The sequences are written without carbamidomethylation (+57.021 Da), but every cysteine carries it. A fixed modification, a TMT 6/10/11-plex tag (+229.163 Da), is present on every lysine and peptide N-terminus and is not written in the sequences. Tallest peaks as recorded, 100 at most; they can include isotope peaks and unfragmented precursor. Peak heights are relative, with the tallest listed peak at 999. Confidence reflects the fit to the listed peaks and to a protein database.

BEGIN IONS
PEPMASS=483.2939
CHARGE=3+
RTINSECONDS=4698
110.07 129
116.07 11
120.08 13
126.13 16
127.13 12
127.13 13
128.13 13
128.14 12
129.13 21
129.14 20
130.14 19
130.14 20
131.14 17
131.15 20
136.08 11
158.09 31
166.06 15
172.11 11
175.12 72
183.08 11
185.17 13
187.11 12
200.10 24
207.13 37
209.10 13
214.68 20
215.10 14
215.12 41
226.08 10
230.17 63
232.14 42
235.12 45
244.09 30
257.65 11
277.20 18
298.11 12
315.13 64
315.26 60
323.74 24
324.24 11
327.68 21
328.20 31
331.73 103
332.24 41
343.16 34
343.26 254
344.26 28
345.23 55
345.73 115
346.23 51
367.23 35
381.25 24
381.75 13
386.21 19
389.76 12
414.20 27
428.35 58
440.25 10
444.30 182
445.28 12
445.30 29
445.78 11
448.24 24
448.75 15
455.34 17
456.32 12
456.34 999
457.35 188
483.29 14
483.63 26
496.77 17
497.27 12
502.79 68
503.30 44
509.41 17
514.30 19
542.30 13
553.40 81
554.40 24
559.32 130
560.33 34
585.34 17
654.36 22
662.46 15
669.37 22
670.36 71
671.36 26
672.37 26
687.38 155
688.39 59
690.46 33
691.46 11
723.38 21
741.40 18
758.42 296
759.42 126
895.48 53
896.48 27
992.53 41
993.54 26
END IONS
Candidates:
  LIPHAQDVIGR: very strong, 99%
Chemical formula: C62[13C]4H111N18[15N]O17
Theoretical neutral mass: 1446.8510 Da
Error: +6.1 ppm
Bond coverage: 10 of 10
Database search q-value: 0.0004
From protein: ABC transporter related (Dhaf_4261, B8FUJ6)
Neutral mass: 1446.860 Da
Assignments: H immonium (110.07) | reporter ion (126.13) | reporter ion (127.13) | reporter ion (127.13) | reporter ion (128.13) | reporter ion (128.14) | reporter ion (129.13) | reporter ion (129.14) | reporter ion (130.14) | reporter ion (130.14) | reporter ion (131.14) | reporter ion (131.15) | y1-NH3 (158.09) | internal AQ-CO (172.11) | y1 (175.12) | internal DV-CO (187.11) | internal AQ (200.10) | internal PH-CO (207.13) | internal HA (209.10) | internal DV (215.10) | y2-NH3 (215.12) | cleaved tag (230.17) | y2 (232.14) | internal PH (235.12) | internal QD (244.09) | internal AQD (315.13) | a1 (315.26) | y3-NH3 (328.20) | internal QDV (343.16) | b1 (343.26) | b1 13C (344.26) | y3 (345.23) | b4++ (345.73) | b4++ 13C (346.23) | b5++ (381.25) | b5++ 13C (381.75) | internal AQDV (414.20) | a2 (428.35) | y4 (444.30) | b6++ (445.28) | y4 13C (445.30) | b6++ 13C (445.78) | y8++ (448.24) | y8++ 13C (448.75) | b2 (456.34) | b2 13C (457.35) | precursor+++ (483.29) | y9++ (496.77) | y9++ 13C (497.27) | b7++ (502.79) | b7++ 13C (503.30) | y5-NH3 (542.30) | b3 (553.40) | b3 13C (554.40) | y5 (559.32) | y5 13C (560.33) | a4 (662.46) | y6-H2O (669.37) | y6-NH3 (670.36) | y6-NH3 13C (671.36) | y6 (687.38) | y6 13C (688.39) | b4 (690.46) | b4 13C (691.46) | y7-NH3 (741.40) | y7 (758.42) | y7 13C (759.42) | y8 (895.48) | y8 13C (896.48) | y9 (992.53) | y9 13C (993.54)

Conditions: The biological source of the sample is Desulfitobacterium hafniense DCB-2. Recorded for this sample: strain: DCB-2; material: cells; extract: OFF-Gel peptide fraction; fraction: 09. The peptides result from digestion with trypsin. Instrument: Orbitrap Fusion Lumos, HCD.